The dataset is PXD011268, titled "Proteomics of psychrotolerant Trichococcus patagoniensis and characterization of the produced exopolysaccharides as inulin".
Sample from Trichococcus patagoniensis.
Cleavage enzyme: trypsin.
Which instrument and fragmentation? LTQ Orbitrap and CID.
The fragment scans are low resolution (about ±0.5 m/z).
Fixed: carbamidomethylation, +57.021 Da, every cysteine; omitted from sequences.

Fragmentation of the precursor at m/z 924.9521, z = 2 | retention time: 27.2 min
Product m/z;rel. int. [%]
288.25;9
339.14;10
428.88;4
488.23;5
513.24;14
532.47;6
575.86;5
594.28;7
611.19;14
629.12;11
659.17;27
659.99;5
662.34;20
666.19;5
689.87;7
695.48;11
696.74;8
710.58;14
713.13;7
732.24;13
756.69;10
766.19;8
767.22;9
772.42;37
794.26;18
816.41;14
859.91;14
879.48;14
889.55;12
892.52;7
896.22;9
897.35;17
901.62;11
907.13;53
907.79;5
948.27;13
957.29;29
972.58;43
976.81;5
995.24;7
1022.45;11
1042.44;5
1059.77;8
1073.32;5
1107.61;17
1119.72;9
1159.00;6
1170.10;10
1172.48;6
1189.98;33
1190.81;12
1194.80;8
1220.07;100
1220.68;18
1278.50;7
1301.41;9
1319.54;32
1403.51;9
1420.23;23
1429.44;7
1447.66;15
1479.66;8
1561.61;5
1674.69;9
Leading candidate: DQGQTVTM(ox)AEIEQNIR
P(correct): 90%
Modifications: oxidation on M8 | Formula: C74H125N23O30S | Calculated monoisotopic mass: 1847.8683 Da | Bond coverage: 9 of 15 | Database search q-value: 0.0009 | Observed mass: 1847.890 Da
Peak identities: 288.25 (y2), 513.24 (b5-NH3 or y4-NH3), 611.19 (b6-H2O), 629.12 (b6), 659.17 (y5), 659.99 (y5 M+1), 713.13 (b7-NH3), 772.42 (y6), 901.62 (y7), 948.27 (b9), 972.58 (y8), 1119.72 (y9), 1172.48 (b11-H2O), 1220.68 (y10), 1301.41 (b12-H2O), 1319.54 (y11 or b12), 1429.44 (b13-H2O), 1447.66 (b13), 1561.61 (b14), 1674.69 (b15)